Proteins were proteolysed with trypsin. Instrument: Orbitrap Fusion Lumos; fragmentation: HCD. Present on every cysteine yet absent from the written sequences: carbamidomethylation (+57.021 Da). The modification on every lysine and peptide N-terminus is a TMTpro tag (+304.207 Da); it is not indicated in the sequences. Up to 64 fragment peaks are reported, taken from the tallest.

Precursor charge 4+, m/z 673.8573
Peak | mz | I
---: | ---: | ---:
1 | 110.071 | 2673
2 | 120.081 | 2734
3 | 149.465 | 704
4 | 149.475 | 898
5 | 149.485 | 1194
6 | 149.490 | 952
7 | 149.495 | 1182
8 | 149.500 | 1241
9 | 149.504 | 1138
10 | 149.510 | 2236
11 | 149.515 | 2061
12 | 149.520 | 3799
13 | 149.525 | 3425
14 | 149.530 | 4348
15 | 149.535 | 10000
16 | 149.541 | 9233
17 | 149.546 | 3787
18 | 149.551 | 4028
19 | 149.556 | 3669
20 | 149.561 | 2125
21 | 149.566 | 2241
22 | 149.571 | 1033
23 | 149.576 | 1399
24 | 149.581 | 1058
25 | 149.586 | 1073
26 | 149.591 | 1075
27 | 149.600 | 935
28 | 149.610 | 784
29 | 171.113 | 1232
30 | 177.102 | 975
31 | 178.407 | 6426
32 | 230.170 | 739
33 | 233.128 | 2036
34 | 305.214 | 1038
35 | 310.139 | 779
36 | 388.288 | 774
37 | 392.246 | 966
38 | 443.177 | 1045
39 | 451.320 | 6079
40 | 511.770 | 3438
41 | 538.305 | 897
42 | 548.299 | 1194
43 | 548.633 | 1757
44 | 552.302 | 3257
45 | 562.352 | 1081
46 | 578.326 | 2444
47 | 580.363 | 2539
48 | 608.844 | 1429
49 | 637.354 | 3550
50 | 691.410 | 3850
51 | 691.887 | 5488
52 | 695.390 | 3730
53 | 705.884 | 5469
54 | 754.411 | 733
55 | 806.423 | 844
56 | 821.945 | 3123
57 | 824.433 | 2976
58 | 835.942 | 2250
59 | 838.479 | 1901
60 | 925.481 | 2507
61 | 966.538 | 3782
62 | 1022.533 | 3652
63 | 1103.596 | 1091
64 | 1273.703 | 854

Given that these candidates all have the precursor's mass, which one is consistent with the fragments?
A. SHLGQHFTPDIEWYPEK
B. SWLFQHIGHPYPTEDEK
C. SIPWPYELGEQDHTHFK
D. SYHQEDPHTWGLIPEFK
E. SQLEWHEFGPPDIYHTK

Candidate B. Matching b and y ions: 3 for A, 20 for B, 2 for C, 2 for D and 2 for E.

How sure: 99%
Peak identities: 110.07: Imm-H, 120.08: Imm-F, 171.11: int(IG), 305.21: cleaved tag, 392.25: b1, 443.18: int(PTED), 451.32: y1, 511.77: y6++, 552.30: b6++, 562.35: y2-H2O, 578.33: b2, 580.36: y2, 608.84: b7++, 637.35: b8++, 691.41: b3, 695.39: y3, 705.88: b9++, 754.41: b10++, 806.42: y4-H2O, 824.43: y4, 835.94: b11++, 838.48: b4, 925.48: y5, 966.54: b5, 1022.53: y6, 1103.60: b6, 1273.70: b8